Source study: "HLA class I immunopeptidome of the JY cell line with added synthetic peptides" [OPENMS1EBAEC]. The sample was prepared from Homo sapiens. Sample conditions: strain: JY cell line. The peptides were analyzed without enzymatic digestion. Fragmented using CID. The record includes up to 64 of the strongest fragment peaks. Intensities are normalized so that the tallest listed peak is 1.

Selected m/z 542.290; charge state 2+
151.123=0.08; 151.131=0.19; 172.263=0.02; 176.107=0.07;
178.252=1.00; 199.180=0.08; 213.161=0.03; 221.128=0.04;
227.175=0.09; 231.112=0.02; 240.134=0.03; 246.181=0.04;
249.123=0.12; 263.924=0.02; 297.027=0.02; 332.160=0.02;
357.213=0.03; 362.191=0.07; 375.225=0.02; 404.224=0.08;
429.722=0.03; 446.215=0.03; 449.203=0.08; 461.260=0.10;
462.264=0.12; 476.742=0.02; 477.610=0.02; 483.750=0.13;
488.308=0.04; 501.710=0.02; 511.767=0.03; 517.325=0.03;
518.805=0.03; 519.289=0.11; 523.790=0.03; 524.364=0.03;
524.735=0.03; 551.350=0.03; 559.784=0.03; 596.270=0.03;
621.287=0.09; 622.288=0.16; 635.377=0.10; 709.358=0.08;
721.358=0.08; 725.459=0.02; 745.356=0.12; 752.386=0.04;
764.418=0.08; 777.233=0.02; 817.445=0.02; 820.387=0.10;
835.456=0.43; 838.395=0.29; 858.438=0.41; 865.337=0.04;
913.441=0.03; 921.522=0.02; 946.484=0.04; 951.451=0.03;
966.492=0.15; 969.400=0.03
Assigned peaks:
y(2)	246.181
y(3)	375.225
y(4)	488.308
y(5)	635.377
y(6)	764.418
y(7)	835.456
b(2)	249.123
b(4)	449.203
b(5)	596.270
b(6)	709.358
b(7)	838.395
b(8)	966.492
b(8)²⁺	483.750
y(3)-H2O	357.213
y(7)-H2O	817.445
b(2)-H2O	231.112
b(7)-H2O	820.387
a(2)	221.128
What it could be:
- FTAEFLEKV 99%
Formula: C52H78N10O15
Matched intensity: 33%
Backbone bonds with an ion: 7 of 8
Species: Homo sapiens
Stretches of unproven order: F1-T2